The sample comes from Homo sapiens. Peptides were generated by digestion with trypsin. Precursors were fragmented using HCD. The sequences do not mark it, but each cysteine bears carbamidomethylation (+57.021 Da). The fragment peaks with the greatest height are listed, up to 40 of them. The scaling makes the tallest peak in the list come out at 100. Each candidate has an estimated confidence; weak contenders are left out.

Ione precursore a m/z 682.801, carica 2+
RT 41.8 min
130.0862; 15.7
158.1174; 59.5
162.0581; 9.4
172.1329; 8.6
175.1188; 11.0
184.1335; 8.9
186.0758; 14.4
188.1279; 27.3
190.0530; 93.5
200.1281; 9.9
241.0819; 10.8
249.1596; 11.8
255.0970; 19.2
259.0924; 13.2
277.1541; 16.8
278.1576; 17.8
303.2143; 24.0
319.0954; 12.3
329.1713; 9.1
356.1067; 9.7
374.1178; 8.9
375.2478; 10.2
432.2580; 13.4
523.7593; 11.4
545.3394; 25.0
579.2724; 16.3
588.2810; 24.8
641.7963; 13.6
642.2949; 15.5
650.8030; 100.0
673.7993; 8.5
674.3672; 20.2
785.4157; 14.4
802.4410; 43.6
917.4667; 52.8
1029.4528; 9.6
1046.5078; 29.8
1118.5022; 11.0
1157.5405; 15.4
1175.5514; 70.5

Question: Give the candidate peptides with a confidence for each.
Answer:
1) (ac)-M(ox)EEDQELERK, probability 99%

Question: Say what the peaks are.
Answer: 650.8030 [parent-CH4SO^2], 190.0530 [b1], 1175.5514 [y9], 917.4667 [y7], 802.4410 [y6], 1046.5078 [y8], 545.3394 [y4], 588.2810 [y9^2], 303.2143 [y2], 255.0970 [b2-CH4SO], 579.2724 [y9-H2O^2], 130.0862 [y1-NH3], 1157.5405 [y9-H2O], 785.4157 [y6-NH3], 432.2580 [y3], 259.0924 [EE internal], 319.0954 [b2], 523.7593 [y8^2], 241.0819 [EE-H2O internal], 356.1067 [EED-H2O internal], 162.0581 [a1], 374.1178 [EED internal], 673.7993 [parent-H2O^2]

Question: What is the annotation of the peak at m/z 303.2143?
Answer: That's y2 at m/z 303.2143, in other words the last 2 residues (RK), charge 1+.